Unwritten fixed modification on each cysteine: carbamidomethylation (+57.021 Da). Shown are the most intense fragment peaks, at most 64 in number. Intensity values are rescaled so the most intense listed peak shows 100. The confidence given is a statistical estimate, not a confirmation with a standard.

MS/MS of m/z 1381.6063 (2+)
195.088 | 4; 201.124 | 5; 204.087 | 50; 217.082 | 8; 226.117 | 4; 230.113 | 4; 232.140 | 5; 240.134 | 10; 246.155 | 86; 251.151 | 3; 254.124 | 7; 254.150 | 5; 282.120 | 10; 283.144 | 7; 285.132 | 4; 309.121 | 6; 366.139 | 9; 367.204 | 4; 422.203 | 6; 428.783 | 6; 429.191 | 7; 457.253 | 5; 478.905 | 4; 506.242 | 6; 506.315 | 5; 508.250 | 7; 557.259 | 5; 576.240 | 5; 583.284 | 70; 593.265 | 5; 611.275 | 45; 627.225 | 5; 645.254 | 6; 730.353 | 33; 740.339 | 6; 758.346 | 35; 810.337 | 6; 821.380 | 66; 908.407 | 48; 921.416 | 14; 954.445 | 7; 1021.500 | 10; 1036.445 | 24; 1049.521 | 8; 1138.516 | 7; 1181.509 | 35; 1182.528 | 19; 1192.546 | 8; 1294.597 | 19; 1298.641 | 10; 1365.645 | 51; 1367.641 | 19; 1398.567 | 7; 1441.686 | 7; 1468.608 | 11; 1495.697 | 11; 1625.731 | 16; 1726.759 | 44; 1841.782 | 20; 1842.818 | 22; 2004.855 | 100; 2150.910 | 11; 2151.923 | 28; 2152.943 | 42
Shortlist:
1. SELSGHFYDTMEALCLSPSEFDAR, 99%
Mods: only the fixed ones
Elemental formula: C119H176N30O42S2
Precursor error: -0.7 ppm
Intensity explained: 73%
Bond coverage: 14 of 23
Source protein: Annexin (G4VI62)
Position in protein: 82-105
Fragment ions:
- 195.088: int GH
- 201.124: int LS
- 217.082: b2
- 246.155: y2
- 282.120: int SGH
- 285.132: int HF
- 429.191: int SGHF
- 508.250: y4
- 583.284: a6
- 593.265: b6-H2O
- 611.275: b6
- 730.353: a7
- 740.339: b7-H2O
- 758.346: b7
- 821.380: y7
- 908.407: y8
- 921.416: b8
- 1021.500: y9
- 1036.445: b9
- 1181.509: y10
- 1294.597: y11
- 1365.645: y12
- 1468.608: b13
- 1625.731: y14
- 1726.759: y15
- 1841.782: y16
- 2004.855: y17
- 2151.923: y18
- 2152.943: y18 13C

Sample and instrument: This one is from Schistosoma mansoni. Sample conditions: material: male head; time: adult, 45 days after mouse infection; sex: male. Digestion protease: trypsin.